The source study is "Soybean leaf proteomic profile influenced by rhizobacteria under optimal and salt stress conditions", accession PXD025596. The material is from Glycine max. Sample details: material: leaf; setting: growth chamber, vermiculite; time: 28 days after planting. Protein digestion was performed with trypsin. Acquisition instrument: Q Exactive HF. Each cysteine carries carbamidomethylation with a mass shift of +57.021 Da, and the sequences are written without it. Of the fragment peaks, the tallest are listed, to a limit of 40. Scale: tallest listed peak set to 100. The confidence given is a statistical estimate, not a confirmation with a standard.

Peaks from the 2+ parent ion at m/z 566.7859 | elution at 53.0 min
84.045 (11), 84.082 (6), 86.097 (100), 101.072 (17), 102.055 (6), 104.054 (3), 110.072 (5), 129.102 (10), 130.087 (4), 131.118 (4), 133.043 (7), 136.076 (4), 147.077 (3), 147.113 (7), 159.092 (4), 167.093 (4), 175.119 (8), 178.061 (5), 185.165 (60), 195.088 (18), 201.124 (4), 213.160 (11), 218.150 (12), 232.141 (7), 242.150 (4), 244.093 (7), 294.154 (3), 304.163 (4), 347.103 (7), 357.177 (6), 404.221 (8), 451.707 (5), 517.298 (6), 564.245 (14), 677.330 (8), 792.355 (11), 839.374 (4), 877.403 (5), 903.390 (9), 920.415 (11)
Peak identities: 147.113 (y1); 218.150 (y2); 564.245 (y5); 677.330 (y6); 792.355 (y7); 920.415 (y8); 213.160 (b2); 129.102 (y1-H2O); 130.087 (y1-NH3); 201.124 (y2-NH3); 903.390 (y8-NH3); 451.707 (y8-H2O²⁺); 185.165 (a2); 242.150 (IQ internal); 244.093 (QD internal); 347.103 (CGE internal); 357.177 (IQD internal); 84.045 (imm. E-H2O); 84.082 (imm. K-NH3); 86.097 (imm. L/I); 101.072 (imm. Q); 102.055 (imm. E); 133.043 (imm. C(cam))
Proposed sequence: VIQDICGEAK (99%)
Modified residues: only the fixed ones
Molecular formula: C47H81N13O17S
Precursor error: -1.9 ppm
Matched intensity: 78%
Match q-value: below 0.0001
Neutral mass: 1131.557 Da